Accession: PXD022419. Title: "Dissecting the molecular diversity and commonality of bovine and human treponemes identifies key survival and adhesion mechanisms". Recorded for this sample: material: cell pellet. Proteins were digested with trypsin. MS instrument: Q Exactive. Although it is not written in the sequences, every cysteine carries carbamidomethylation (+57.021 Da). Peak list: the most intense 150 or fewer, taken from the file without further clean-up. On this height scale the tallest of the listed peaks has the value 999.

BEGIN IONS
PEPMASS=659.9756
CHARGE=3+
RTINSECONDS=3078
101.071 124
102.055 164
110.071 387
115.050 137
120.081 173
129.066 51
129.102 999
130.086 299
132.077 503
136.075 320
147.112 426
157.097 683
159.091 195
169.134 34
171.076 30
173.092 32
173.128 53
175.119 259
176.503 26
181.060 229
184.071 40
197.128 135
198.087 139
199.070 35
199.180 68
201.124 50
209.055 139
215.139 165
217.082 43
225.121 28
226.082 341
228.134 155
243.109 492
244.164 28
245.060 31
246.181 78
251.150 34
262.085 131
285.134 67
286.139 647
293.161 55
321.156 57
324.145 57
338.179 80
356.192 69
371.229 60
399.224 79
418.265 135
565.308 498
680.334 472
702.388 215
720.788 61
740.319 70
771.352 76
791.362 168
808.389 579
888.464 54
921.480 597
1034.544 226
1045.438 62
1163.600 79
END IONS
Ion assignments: 147.112 y1 +K, 246.181 y2 +V, 418.265 y4 +TA, 702.388 y6 +HF, 888.464 y7 +W, 243.109 b2 +NQ, 356.192 b3 +L, 129.102 y1-H2O, 130.086 y1-NH3, 201.124 y4-NH3++, 226.082 b2-NH3, 338.179 b3-H2O, 101.071 immonium Q, 110.071 immonium H, 120.081 immonium F, 159.091 immonium W
Best match: NQLNM(ox)ADTDAWHFTAVK (very likely)
Modifications: oxidation on M5
Molecular formula: C86H128N24O28S
Theoretical neutral mass: 1976.9051 Da
Mass error: -0.0 ppm
Matched intensity: 35%
Neutral mass: 1976.905 Da
Order not fixed by the main ion series: N1-Q2, N4-A10, H12-F13, T14-A15